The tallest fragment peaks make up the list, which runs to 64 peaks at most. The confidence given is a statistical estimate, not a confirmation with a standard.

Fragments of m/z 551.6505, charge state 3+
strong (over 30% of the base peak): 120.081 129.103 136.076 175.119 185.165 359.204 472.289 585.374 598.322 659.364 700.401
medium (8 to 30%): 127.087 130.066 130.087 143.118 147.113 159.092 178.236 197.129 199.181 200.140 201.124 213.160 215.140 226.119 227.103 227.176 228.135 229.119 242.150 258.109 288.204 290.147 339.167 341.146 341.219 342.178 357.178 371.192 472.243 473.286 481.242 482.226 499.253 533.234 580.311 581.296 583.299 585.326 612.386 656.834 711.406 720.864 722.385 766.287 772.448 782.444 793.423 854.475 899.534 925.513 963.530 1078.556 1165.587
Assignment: QLEQVIAK(carb)DLLPSR
Match confidence: 90%
Modified residues: carbamylation on K8; Precursor mass error: +2.4 ppm; Explained intensity: 40%; Bond coverage: 11 of 13; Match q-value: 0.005; Protein: Fibrinogen alpha chain (FGA, P02671); Residues: 203-216; Taxon: Homo sapiens; Neutral mass: 1651.930 Da
What each peak is:
175.119 y1
359.204 y3
472.289 y4
585.374 y5
700.401 y6
242.150 b2
371.192 b3
499.253 b4
598.322 b5
711.406 b6
782.444 b7
342.178 y3-NH3
228.135 y4-NH3^2+
854.475 y7-NH3
925.513 y8-NH3
481.242 b4-H2O
482.226 b4-NH3
580.311 b5-H2O
581.296 b5-NH3
339.167 internal-EQV-H2O
341.219 internal-QVI
357.178 internal-EQV

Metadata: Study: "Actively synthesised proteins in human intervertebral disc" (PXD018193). Taxon: Homo sapiens. Proteolytic enzyme: trypsin. Data were collected with HCD fragmentation on Orbitrap Fusion Lumos.